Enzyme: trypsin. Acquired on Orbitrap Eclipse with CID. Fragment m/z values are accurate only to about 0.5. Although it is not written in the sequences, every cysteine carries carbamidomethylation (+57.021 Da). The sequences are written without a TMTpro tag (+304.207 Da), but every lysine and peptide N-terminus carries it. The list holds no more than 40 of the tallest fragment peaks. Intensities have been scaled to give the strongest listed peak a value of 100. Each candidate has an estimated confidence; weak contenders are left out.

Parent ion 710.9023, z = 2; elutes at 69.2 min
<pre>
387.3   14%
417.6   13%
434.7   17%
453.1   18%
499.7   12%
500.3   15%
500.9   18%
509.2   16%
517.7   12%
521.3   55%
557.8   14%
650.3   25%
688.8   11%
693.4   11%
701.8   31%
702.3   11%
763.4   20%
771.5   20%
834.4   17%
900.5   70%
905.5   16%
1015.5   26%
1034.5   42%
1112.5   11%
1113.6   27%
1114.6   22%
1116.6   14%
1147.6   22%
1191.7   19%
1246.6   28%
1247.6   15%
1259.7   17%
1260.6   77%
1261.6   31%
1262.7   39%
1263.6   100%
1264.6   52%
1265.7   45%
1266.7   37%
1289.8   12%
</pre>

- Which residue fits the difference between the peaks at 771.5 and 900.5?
  The peaks are 129.0 apart, matching glutamate (E) with residue mass 129.0.

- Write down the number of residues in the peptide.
  10 amino acid residues.

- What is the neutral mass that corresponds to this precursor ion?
  The m/z less the proton mass (1.00728), all multiplied by 2, is 1419.790 Da.

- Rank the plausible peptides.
  TDEIAAELVR (99%)

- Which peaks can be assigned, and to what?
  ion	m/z
y3	387.3
b2	521.3
b3	650.3
precursor-H2O++	701.8
b4	763.4
y7	771.5
b5	834.4
y8	900.5
b6	905.5
y9	1015.5
b7	1034.5
b8	1147.6
b9	1246.6
b9 M+1	1247.6

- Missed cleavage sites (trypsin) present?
  No site was missed.

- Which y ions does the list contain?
  y3, y7, y8 and y9.

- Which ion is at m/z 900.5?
  The ion observed at m/z 900.5 is y8. It represents the last 8 residues (EIAAELVR), charge 1+.